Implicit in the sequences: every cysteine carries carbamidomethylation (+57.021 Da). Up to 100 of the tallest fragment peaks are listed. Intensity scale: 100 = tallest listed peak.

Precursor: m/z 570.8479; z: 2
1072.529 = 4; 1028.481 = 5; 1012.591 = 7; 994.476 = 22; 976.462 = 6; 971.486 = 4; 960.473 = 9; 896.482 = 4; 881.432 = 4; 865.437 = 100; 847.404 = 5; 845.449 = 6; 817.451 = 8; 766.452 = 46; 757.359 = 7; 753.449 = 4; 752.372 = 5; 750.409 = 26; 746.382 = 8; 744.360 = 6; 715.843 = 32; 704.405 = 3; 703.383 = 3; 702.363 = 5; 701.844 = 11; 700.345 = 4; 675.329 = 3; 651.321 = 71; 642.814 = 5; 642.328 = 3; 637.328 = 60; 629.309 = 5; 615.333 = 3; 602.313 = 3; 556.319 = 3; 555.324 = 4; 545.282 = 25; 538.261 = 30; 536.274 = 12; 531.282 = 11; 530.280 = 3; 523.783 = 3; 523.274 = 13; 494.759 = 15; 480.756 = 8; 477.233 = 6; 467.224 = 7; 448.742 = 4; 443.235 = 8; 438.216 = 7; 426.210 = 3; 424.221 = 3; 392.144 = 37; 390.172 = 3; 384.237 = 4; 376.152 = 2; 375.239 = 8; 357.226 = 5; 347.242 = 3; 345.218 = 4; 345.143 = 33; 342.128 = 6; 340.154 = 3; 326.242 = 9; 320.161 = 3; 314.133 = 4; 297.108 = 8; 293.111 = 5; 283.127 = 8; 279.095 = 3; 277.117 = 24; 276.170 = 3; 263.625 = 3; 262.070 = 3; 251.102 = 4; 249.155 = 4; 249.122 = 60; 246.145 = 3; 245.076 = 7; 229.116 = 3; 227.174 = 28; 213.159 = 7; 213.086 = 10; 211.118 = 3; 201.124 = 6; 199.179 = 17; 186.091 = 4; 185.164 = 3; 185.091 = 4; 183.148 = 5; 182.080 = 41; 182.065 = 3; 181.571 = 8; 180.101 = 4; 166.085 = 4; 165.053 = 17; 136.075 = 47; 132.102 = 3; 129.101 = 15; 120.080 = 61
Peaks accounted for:
  120.080 F immonium
  766.452 y7
  443.235 y4
  375.239 b3
  1012.591 y9
  357.226 b3-18
  426.210 y4-17
  556.319 y5
  276.170 b2
  347.242 a3
Proposed peptide: KFVPLLPGNR 65%; else something else 35%

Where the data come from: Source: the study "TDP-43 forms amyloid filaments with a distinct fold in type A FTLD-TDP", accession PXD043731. Source organism: Homo sapiens. Protease used: chymotrypsin. Acquisition details: instrument Orbitrap Eclipse, fragmentation HCD.